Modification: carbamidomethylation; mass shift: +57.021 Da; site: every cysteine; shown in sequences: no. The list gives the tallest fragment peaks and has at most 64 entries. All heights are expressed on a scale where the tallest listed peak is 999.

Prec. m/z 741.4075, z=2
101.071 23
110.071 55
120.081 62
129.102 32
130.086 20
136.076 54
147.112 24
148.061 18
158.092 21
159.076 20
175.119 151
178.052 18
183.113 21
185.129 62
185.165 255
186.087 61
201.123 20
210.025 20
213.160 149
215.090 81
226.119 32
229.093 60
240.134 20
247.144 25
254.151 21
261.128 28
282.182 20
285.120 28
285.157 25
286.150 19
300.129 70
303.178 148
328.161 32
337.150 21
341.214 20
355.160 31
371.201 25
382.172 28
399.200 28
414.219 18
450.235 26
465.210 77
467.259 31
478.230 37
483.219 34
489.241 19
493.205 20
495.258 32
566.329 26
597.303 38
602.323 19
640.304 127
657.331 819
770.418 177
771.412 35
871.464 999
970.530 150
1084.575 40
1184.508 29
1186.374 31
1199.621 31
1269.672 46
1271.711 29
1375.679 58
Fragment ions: 175.119 y1, 303.178 y2, 489.241 y4, 657.331 y6, 770.418 y7, 871.464 y8, 970.530 y9, 1084.575 y10, 213.160 b2, 158.092 y1-NH3, 286.150 y2-NH3, 640.304 y6-NH3, 495.258 b5-NH3, 185.165 a2, 183.113 int(VT-H2O), 186.087 int(AN), 201.123 int(VT), 226.119 int(PAG), 229.093 int(NN), 282.182 int(LPA), 285.157 int(VAN), 300.129 int(ANN), 328.161 int(NNV), 355.160 int(PAGE), 399.200 int(VANN), 483.219 int(PAGEQ), 101.071 imm. Q
Proposed peptide: LVANNVTLPAGEQR [confident]
PTMs: none; Formula: C63H108N20O21; Calculated mass: 1480.7998 Da; Error: +0.4 ppm; Intensity explained: 74%; Bonds covered: 9 of 13; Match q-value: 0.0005; Protein match: Lamina-associated polypeptide 2, isoforms alpha/zeta (Tmpo, Q61033); Specificity: one end was not made by the enzyme; Stretches of unproven order: L1-V2, A3-N4, P9-A10, G11-E12

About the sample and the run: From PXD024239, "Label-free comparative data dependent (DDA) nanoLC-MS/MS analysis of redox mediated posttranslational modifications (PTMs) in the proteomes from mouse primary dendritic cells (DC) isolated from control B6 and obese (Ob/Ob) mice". Organism(s): Mus musculus. The peptides result from digestion with trypsin. These spectra were measured on Q Exactive HF.